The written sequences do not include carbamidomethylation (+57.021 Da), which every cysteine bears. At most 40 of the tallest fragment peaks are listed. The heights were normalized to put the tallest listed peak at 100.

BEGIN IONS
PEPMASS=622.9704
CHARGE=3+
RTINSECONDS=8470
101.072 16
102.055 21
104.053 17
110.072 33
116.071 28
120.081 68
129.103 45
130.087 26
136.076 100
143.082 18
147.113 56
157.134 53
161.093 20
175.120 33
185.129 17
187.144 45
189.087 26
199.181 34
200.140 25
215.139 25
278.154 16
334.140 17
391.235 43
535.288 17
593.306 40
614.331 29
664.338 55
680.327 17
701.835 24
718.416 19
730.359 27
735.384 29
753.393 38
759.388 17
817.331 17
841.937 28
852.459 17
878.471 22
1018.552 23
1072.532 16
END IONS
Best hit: STYLNSEPTVAQYPFK with a sodium ion in place of a proton (+21.982 Da) (unlocalised) (prob. 0.40)
Peak labels: 101.07 is imm. Q; 120.08 is imm. F; 129.10 is y1-H2O; 130.09 is y1-NH3; 136.08 is imm. Y; 147.11 is y1; 161.09 is a2; 189.09 is b2; 334.14 is b3-H2O; 391.24 is y3; 701.84 is y12(2+); 753.39 is y6; 817.33 is b7; 852.46 is y7

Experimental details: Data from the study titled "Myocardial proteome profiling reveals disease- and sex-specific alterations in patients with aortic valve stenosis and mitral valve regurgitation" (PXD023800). The sample was prepared from Homo sapiens. The protease used was trypsin. Fragmentation: HCD.